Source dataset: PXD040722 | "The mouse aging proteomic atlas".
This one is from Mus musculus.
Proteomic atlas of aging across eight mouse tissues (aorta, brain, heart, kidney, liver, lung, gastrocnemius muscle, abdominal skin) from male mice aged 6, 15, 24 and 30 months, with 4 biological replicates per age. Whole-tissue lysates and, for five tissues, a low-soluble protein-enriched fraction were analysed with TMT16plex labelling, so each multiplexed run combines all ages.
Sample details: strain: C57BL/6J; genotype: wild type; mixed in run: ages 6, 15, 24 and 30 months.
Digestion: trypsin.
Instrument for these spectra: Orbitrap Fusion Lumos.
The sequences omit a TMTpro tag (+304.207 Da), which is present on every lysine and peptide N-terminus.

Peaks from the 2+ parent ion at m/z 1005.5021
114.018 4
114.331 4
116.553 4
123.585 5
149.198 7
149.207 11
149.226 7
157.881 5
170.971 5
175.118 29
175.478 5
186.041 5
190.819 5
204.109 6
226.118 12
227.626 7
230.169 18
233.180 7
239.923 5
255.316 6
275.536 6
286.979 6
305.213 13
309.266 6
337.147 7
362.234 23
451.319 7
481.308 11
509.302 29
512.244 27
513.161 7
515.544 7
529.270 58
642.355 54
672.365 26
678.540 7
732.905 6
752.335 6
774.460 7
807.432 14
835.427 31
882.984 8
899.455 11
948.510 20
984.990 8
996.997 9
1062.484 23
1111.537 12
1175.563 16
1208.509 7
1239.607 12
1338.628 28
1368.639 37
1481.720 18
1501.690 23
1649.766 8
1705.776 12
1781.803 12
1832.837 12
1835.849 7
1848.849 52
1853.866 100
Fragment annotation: y4+ (529.27); y5+ (642.36); b8+ (1368.64); b4+ (835.43); b2+ (509.30); y1+ (175.12); y10+ (1338.63); y4-NH3+ (512.24); b3+ (672.37); y11+ (1501.69); y8+ (1062.48); b1+ (362.23); b5+ (948.51); b9+ (1481.72); y9+ (1175.56); a4+ (807.43); tag ion (305.21); b7+ (1239.61); b6+ (1111.54); PQ internal (226.12); a2+ (481.31); y7+ (899.46)
Suggested sequence: GFYYLM[+31.9898]QELPQER [90%]
Mods: dioxidation on M6 | Formula: C85[13C]7H137N19[15N]2O27S | Error: +0.4 ppm | Explained intensity: 56% | Source protein: Long-chain specific acyl-CoA dehydrogenase, mitochondrial (Acadl, P51174) | Location: 280-292 | Organism: Mus musculus